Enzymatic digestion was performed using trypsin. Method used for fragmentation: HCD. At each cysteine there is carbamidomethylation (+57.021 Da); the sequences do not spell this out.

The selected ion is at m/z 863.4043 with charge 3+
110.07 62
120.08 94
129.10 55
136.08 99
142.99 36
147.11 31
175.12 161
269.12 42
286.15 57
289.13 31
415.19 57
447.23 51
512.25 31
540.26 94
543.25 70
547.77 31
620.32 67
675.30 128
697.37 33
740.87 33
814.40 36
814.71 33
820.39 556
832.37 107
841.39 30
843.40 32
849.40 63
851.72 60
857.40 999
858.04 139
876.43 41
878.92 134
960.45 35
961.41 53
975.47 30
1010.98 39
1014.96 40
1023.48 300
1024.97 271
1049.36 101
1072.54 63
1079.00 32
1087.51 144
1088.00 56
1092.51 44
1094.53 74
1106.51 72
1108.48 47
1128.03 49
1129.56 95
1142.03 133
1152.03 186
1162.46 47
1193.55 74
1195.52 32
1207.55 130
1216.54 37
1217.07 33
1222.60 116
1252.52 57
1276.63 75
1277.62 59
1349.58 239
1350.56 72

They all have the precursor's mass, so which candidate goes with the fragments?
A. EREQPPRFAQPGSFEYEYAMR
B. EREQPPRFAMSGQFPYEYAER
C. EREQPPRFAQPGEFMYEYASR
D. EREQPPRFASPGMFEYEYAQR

A: EREQPPRFAQPGSFEYEYAMR.

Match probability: 0.99
Marked peaks: {"p-H2O^3+": 857.40, "y20^3+": 820.39, "y17^2+": 1023.48, "b17^2+": 1024.97, "y11": 1349.58, "y19^2+": 1152.03, "y1": 175.12, "y18^2+": 1087.51, "b15^2+": 878.92, "b19^2+": 1142.03, "b20^2+": 1207.55, "y11^2+": 675.30, "b10-NH3": 1222.60, "y6": 832.37, "imm Y": 136.08, "y4": 540.26, "imm F": 120.08, "b9-NH3": 1094.53, "b18^2+": 1106.51, "b4": 543.25, "b10^2+": 620.32, "b3": 415.19, "y10": 1252.52, "b2": 286.15, "y7": 961.41, "b7^2+": 447.23, "y8": 1108.48, "b2-NH3": 269.12, "b7-NH3": 876.43, "y17-NH3^2+": 1014.96, "b14^2+": 814.40, "b16^2+": 960.45, "b13^2+": 740.87, "y18-NH3^2+": 1079.00, "y9": 1195.52, "y2-NH3": 289.13, "b8-NH3^2+": 512.25, "b9-NH3^2+": 547.77}